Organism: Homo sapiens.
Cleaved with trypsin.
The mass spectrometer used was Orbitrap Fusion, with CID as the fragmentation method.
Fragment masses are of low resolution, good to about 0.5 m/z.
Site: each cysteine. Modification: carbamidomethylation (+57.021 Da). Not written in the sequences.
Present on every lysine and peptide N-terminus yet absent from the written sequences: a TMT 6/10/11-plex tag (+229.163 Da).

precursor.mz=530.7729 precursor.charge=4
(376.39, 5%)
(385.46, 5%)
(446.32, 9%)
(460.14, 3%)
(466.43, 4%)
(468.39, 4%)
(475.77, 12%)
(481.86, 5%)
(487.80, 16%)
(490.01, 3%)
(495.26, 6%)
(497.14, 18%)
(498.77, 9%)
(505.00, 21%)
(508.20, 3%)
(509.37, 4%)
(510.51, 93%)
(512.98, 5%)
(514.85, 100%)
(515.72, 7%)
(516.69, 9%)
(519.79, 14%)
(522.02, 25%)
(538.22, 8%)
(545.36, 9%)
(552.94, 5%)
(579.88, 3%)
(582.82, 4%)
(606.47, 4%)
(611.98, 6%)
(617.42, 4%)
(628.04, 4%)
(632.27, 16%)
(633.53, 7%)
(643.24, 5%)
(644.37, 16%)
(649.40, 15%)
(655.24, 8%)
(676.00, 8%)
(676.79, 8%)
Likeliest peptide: TEEEKM[+15.9949]EHSVAAER - confident, 99%
Modified residues: oxidation on M6; Molecular formula: C82[13C]8H148N22[15N]2O32S; Theoretical neutral mass: 2119.0621 Da; Precursor mass error: +0.2 ppm; Share of listed intensity explained: 8%; Bonds covered: 4 of 13; Protein: Acyl-coenzyme A thioesterase 11 (ACOT11, Q8WXI4); Taxon: Homo sapiens; Order not fixed by the main ion series: T1-E7, A11-R14
Identified fragments: 446.32: y4, 545.36: y5, 632.27: y6, 676.79: b7^2